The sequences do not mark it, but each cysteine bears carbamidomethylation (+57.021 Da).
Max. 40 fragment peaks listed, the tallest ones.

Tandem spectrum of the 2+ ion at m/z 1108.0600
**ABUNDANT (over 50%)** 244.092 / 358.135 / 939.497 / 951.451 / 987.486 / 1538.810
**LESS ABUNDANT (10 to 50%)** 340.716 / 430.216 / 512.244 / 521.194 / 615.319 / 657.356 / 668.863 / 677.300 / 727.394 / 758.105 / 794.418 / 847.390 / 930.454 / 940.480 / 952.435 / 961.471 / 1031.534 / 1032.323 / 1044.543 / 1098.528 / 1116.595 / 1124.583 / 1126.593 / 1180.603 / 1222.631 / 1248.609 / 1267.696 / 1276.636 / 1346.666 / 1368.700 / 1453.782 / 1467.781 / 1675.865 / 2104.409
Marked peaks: y16 1538.81, y10 939.50, y7 615.32, y15 1467.78, b6 677.30, b12 1276.64, y17 1675.87, y14 1368.70, b19-17^2 940.48, b9-18 930.45, b8 847.39, y13 1267.70
Candidate: SDVTHHAVTSQLPQVPAGAGSR
Certainty: probable
Modified residues: none
Calculated monoisotopic mass: 2214.1141 Da
Matched intensity: 32%
Backbone bonds with an ion: 7 of 21
Protein's organism: Homo sapiens
Measured neutral mass: 2214.105 Da
Order not shown by the fragments: S1-H5, S10-L12, P13-V15, P16-R22

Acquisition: Origin (species): Homo sapiens. Recorded for this sample: run type: fraction series; strain: HEK293; material: cells; dose: 1 mg peptide; fraction: 04. The proteins had been digested by trypsin. The experiment used HCD for fragmentation.